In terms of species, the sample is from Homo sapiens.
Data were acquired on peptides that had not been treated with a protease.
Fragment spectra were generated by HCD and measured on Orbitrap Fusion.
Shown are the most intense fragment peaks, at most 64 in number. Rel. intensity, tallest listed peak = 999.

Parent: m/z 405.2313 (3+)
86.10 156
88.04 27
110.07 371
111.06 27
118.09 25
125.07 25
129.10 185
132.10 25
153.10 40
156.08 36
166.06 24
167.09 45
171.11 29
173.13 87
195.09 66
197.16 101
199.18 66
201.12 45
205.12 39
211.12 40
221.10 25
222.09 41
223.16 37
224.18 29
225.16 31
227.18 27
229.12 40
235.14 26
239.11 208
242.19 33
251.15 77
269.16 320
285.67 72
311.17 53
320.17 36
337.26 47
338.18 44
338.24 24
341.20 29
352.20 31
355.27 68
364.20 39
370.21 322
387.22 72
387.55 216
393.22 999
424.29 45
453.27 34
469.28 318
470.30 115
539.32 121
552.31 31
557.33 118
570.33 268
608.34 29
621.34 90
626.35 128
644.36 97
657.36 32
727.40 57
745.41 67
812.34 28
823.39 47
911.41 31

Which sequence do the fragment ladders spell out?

The precursor at m/z 405.2313, charge 3+, has a neutral mass of 1212.672 Da.

y ladder as read from the C-terminus, with water plus a proton (19.018) as the base:
y1 132.10: +113.08 = L/I
y2 269.16: +137.06 = H
y3 370.21: +101.05 = T
y4 469.28: +99.07 = V
y5 570.33: +101.05 = T
y6 657.36: +87.03 = S
Delta (MH+ - last y): 556.32 = an unassigned stretch

Here is the b series, read from the N-terminus and starting from a proton (1.007):
b2 242.19: +241.18 = possibly K + L/I (order not shown)
b3 355.27: +113.08 = L/I
b4 470.30: +115.03 = D
b5 557.33: +87.03 = S
b6 644.36: +87.03 = S
b7 745.41: +101.05 = T

Combined: {241.18}LDSSTVTHL. These steps give only the mass of each gap. Leu and Ile weigh the same, so both are written L.

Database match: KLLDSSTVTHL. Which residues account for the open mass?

241.18 Da is KL, whose residues add up to 241.179.
Its calculated mass is 1212.671 Da, and the precursor gives 1212.672.

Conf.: near certain
Interpreted peaks: 132.10 = y1, 269.16 = y2, 370.21 = y3, 469.28 = y4, 235.14 = y4(2+), 570.33 = y5, 285.67 = y5(2+), 657.36 = y6, 242.19 = b2, 355.27 = b3, 470.30 = b4, 557.33 = b5, 644.36 = b6, 745.41 = b7, 251.15 = y2-H2O, 352.20 = y3-H2O, 552.31 = y5-H2O, 320.17 = y6-H2O(2+), 224.18 = b2-H2O, 225.16 = b2-NH3, 337.26 = b3-H2O, 338.24 = b3-NH3, 453.27 = b4-NH3, 539.32 = b5-H2O, 626.35 = b6-H2O, 727.40 = b7-H2O, 364.20 = b7-H2O(2+), 173.13 = int(TV-CO), 199.18 = int(LL-CO), 201.12 = int(TV), 211.12 = int(TH-CO), 221.10 = int(TH-H2O), 227.18 = int(LL), 229.12 = int(LD), 239.11 = int(TH), 338.18 = int(VTH), 86.10 = imm(L/I), 88.04 = imm(D), 110.07 = imm(H)